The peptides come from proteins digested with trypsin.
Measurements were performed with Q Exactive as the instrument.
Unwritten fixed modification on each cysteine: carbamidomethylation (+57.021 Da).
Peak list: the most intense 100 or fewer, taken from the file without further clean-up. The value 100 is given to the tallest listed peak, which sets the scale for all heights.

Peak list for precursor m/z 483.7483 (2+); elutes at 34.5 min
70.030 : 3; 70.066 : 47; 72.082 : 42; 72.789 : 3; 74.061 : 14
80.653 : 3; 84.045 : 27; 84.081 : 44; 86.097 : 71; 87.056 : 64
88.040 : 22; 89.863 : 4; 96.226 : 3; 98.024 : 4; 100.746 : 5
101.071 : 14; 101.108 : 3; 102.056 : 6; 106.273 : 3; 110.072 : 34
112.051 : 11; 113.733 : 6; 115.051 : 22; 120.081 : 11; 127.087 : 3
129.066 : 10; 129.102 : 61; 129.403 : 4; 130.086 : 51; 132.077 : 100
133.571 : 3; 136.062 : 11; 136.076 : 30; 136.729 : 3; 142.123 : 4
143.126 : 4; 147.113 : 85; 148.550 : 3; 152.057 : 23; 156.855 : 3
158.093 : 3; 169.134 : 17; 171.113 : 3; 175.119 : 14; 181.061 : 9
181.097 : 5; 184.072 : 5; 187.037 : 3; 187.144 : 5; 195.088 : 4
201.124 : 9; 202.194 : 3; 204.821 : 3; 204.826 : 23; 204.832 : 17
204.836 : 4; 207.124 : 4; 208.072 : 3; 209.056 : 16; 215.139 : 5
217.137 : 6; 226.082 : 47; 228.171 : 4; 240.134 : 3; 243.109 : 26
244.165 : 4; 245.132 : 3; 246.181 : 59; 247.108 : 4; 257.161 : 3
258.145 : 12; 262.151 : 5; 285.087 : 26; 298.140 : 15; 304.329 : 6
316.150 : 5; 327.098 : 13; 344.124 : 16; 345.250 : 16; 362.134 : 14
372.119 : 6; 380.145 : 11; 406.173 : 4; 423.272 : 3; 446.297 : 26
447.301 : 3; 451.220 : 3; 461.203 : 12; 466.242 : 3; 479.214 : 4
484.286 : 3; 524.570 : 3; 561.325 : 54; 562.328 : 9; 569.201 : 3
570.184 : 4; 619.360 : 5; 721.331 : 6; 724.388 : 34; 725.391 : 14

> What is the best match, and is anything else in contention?
NQYDTVVK [0.99]

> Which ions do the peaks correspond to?
147.113 -> y1; 246.181 -> y2; 345.250 -> y3; 446.297 -> y4; 561.325 -> y5; 724.388 -> y6; 243.109 -> b2; 406.173 -> b3; 129.102 -> y1-H2O; 130.086 -> y1-NH3; 228.171 -> y2-H2O; 215.139 -> y4-NH3^2; 226.082 -> b2-NH3; 87.056 -> a1; 298.140 -> internal DTV-H2O; 316.150 -> internal DTV; 362.134 -> internal YDT-H2O; 380.145 -> internal YDT; 479.214 -> internal YDTV; 72.082 -> V immonium; 74.061 -> T immonium; 84.045 -> Q-NH3 immonium; 84.081 -> K-NH3 immonium; 88.040 -> D immonium; 101.071 -> Q immonium; 101.108 -> K immonium; 136.076 -> Y immonium; 447.301 -> y4+i; 562.328 -> y5+i; 725.391 -> y6+i

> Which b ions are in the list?
b2 and b3.

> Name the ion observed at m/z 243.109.
At m/z 243.109: b2, corresponding to the first 2 residues (NQ), charge 1+.

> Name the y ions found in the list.
y1, y2, y3, y4, y5 and y6.